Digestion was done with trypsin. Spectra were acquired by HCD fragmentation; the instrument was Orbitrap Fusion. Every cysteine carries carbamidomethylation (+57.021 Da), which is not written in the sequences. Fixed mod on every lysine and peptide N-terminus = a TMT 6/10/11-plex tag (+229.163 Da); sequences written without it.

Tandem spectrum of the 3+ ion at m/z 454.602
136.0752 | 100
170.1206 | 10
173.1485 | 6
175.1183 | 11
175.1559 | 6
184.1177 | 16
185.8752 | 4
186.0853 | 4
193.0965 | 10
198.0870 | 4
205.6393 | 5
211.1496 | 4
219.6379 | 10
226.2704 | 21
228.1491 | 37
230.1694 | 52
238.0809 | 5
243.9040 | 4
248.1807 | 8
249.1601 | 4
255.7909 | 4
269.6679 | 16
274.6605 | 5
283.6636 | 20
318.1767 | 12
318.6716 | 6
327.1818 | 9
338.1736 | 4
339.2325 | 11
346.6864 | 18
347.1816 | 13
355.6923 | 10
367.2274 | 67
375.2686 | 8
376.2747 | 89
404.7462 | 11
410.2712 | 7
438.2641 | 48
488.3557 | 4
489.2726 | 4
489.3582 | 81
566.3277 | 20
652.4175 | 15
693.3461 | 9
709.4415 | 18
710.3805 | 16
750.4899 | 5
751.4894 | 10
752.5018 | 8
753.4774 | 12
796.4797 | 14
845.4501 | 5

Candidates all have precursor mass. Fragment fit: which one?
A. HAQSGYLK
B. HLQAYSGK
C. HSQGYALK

HAQSGYLK, candidate A. Series b and y, matched ions: 14 for A, 3 for B and 4 for C.

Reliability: very high, 99%
Annotation: immonium Y 136.08, b1++ 184.12, b2++ 219.64, whole tag 230.17, b3-H2O++ 274.66, b3++ 283.66, b4-H2O++ 318.18, b4-NH3++ 318.67, b4++ 327.18, a1 339.23, b5-H2O++ 346.69, b5-NH3++ 347.18, b5++ 355.69, b1 367.23, y1 376.27, a2 410.27, b2 438.26, y2 489.36, b3 566.33, y3 652.42, b5-NH3 693.35, y4 709.44, b5 710.38, y5 796.48